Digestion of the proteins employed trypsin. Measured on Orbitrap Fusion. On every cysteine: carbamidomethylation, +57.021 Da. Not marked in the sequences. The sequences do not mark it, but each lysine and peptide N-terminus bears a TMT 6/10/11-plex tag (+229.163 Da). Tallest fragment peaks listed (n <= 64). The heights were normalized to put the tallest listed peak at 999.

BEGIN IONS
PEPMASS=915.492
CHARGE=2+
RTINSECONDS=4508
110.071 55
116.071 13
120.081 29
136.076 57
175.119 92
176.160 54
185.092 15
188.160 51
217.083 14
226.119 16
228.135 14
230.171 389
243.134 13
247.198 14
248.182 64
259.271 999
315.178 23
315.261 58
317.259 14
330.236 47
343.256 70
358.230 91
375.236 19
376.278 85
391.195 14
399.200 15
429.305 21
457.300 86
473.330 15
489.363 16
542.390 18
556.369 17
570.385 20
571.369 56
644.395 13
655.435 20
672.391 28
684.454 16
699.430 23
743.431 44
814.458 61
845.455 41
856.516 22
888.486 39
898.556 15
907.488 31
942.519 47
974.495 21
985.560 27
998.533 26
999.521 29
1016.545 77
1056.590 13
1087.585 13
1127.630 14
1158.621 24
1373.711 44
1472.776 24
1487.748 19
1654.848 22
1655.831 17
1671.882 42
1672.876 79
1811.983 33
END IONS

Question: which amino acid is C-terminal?
R = arginine.

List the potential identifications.
QVNTALEAAAQLSER (very likely, 90%)

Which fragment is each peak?
175.119 is y1, 230.171 is intact tag, 330.236 is a1, 358.230 is b1, 391.195 is y3, 429.305 is a2, 457.300 is b2, 644.395 is a4, 672.391 is b4, 743.431 is b5, 845.455 is y8, 856.516 is b6, 974.495 is y9, 985.560 is b7, 1056.590 is b8, 1087.585 is y10, 1127.630 is b9, 1158.621 is y11, 1373.711 is y13, 1472.776 is y14

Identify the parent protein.
Acetoin:2,6-dichlorophenolindophenol oxidoreductase subunit beta (acoB, O34591), residues 225 to 239.

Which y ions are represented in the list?
y1, y3, y8, y9, y10, y11, y13 and y14.